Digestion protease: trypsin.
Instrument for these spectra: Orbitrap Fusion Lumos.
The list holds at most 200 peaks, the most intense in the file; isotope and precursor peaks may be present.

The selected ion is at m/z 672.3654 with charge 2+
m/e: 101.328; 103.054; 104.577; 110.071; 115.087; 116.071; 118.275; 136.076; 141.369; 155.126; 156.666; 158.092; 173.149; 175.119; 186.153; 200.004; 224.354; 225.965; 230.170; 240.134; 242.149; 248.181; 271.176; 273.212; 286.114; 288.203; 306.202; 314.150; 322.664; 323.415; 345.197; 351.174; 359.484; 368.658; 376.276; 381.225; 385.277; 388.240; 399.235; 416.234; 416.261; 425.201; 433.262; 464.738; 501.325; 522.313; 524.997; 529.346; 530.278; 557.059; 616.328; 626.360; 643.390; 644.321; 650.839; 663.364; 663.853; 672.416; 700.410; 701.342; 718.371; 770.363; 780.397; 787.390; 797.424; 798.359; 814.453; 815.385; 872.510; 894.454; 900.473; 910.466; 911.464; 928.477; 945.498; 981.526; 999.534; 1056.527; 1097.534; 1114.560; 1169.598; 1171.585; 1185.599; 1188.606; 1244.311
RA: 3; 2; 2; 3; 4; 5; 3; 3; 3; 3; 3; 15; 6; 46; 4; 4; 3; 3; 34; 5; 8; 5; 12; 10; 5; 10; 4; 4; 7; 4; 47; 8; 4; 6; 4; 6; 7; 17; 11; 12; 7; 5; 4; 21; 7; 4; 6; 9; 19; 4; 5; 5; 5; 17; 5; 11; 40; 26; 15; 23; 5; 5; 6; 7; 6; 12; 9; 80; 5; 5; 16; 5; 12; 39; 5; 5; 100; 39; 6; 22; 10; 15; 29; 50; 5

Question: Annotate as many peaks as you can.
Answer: 175.119 is y1 +R | 288.203 is y2 +L | 416.261 is y3 +Q | 529.346 is y4 +L | 643.390 is y5 +N | 700.410 is y6 +G | 814.453 is y7 +N | 999.534 is y9 +AN | 345.197 is b1 +(+229.16)-D | 416.234 is b2 +A | 530.278 is b3 +N | 644.321 is b4 +N | 701.342 is b5 +G | 815.385 is b6 +N | 928.477 is b7 +L | 1056.527 is b8 +Q | 158.092 is y1-NH3 | 271.176 is y2-NH3 | 399.235 is y3-NH3 | 626.360 is y5-NH3 | 797.424 is y7-NH3 | 911.464 is y8-NH3 | 798.359 is b6-NH3 | 910.466 is b7-H2O | 388.240 is a2 | 616.328 is a4 | 787.390 is a6 | 900.473 is a7 | 663.364 is precursor-H2O++ | 663.853 is precursor-NH3++ | 242.149 is int(LQ) | 286.114 is int(NNG) | 230.170 is whole tag

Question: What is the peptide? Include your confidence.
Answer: (+229.16)-DANNGNLQLR (prob. 99%)

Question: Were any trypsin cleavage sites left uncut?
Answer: Count: 0.

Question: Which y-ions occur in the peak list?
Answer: y1, y2, y3, y4, y5, y6, y7 and y9.

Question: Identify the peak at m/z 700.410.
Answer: m/z 700.410 is due to y6, that is, the last 6 residues (GNLQLR), charge 1+.

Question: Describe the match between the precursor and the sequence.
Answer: The error is +0.5 ppm, given a calculated m/z of 672.3651.